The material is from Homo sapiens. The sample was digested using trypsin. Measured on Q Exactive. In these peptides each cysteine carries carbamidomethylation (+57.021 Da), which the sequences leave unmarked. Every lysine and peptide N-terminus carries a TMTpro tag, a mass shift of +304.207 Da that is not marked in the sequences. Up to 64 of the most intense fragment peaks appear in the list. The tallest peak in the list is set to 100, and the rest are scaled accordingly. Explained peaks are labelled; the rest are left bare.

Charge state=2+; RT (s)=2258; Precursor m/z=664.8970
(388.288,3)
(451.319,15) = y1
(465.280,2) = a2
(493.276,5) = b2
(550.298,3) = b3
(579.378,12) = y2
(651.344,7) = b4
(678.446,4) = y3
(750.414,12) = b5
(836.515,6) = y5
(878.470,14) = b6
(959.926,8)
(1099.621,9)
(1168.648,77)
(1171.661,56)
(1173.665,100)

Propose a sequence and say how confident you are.
GMGTVQK
Match probability: 99%
Not ruled out: -

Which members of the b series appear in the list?
b2, b3, b4, b5 and b6.

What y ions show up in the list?
y1, y2, y3 and y5.

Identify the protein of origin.
Large ribosomal subunit protein eL21 (RPL21, P46778), residues 44 to 50.

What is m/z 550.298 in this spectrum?
The ion b3 accounts for m/z 550.298: the first 3 residues (GMG), charge 1+.